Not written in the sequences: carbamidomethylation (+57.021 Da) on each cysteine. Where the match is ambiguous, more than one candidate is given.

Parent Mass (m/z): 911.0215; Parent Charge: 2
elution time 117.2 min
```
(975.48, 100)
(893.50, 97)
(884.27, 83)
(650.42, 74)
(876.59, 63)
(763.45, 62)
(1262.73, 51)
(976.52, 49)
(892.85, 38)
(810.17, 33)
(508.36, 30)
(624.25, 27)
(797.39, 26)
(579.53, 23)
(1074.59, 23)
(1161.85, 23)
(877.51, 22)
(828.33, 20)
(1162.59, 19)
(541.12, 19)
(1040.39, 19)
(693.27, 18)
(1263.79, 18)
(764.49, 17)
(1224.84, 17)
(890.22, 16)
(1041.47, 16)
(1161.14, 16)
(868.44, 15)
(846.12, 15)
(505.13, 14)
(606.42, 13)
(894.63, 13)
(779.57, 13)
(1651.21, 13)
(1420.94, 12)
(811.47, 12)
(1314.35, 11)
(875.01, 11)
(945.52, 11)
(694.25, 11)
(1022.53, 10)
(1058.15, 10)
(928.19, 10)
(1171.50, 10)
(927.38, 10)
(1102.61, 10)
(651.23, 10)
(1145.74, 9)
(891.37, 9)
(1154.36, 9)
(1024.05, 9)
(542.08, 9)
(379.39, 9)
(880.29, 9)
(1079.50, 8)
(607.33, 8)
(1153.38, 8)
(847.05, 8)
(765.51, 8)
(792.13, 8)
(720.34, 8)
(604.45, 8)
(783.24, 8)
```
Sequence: QSLETICLLLAYKIR [90%]
Modifications: only the fixed ones
Elemental formula: C82H141N21O23S
Error: +3.0 ppm
Share of listed intensity explained: 29%
Backbone bonds with an ion: 5 of 14
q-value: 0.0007
From protein: Serine/threonine-protein phosphatase PP1-alpha catalytic subunit (Ppp1ca, P62137)
Protein positions: 99-113
Annotated peaks: {"b5-18": 541.12, "b5-18 isotope": 542.08, "y4": 579.53, "y5": 650.42, "y5 isotope": 651.23, "y6": 763.45, "y6 isotope": 764.49, "y7": 876.59, "y7 isotope": 877.51, "b8-18": 927.38, "b8": 945.52, "b10": 1171.50, "y10": 1262.73, "y10 isotope": 1263.79}

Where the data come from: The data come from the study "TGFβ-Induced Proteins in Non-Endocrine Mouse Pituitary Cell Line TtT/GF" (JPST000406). Derived from Mus musculus. Sample conditions: strain: TtT/GF; material: cultured cells; silac mix: vehicle (light) and SB431542 TGFβ receptor I inhibitor (heavy); fraction: fraction 2. Protease: trypsin. MS instrument: LTQ Orbitrap. Fragment tolerance: 0.5 m/z.